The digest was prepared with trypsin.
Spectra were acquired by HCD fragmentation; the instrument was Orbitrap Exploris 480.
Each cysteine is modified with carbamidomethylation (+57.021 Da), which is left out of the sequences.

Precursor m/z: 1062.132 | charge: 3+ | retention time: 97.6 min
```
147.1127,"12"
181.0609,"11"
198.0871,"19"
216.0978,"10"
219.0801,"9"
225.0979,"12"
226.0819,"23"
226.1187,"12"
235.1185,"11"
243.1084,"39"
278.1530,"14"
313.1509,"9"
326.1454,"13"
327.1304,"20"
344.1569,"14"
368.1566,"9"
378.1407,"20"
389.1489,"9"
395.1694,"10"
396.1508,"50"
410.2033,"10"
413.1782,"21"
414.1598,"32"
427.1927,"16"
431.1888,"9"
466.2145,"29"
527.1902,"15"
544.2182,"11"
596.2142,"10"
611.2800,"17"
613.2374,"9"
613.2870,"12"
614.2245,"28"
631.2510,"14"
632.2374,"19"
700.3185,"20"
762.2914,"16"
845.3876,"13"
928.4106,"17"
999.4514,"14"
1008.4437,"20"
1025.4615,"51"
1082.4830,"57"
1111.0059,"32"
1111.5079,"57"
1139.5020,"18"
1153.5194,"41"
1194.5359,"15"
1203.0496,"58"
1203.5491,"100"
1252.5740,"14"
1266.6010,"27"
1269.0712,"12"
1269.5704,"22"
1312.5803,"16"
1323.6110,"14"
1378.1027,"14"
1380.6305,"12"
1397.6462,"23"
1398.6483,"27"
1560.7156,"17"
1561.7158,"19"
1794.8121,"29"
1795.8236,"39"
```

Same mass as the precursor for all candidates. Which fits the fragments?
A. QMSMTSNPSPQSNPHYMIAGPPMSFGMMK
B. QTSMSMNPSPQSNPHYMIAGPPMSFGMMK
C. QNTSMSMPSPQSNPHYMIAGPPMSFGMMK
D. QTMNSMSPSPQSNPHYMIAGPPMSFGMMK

C (QNTSMSMPSPQSNPHYMIAGPPMSFGMMK). Matched b and y fragment ions: 15 for A, 15 for B, 18 for C and 15 for D.

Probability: 99%
Fragment matches: y1 147.1127; y2 278.1530; y4 466.2145; y5 613.2870; y6 700.3185; y8 928.4106; y9 1025.4615; y10 1082.4830; y11 1153.5194; y12 1266.6010; y13 1397.6462; y14 1560.7156; y16 1794.8121; y20++ 1111.0059; y22++ 1203.0496; b2 243.1084; b3 344.1569; b4 431.1888; y9-NH3 1008.4437; y13-NH3 1380.6305; y22-NH3++ 1194.5359; b2-H2O 225.0979; b2-NH3 226.0819; b3-H2O 326.1454; b3-NH3 327.1304; b4-H2O 413.1782; b4-NH3 414.1598; b5-H2O 544.2182; b6-H2O 631.2510; b6-NH3 632.2374; b7-H2O 762.2914; internal NT-H2O 198.0871; internal NT 216.0978; internal SM 219.0801; internal PQ 226.1187; internal PH 235.1185; internal SPQ 313.1509; internal PSPQ 410.2033; internal PQSN 427.1927; internal PSPQSN 611.2800; y20++ M+1 1111.5079; y22++ M+1 1203.5491; y13 M+1 1398.6483; y14 M+1 1561.7158; y16 M+1 1795.8236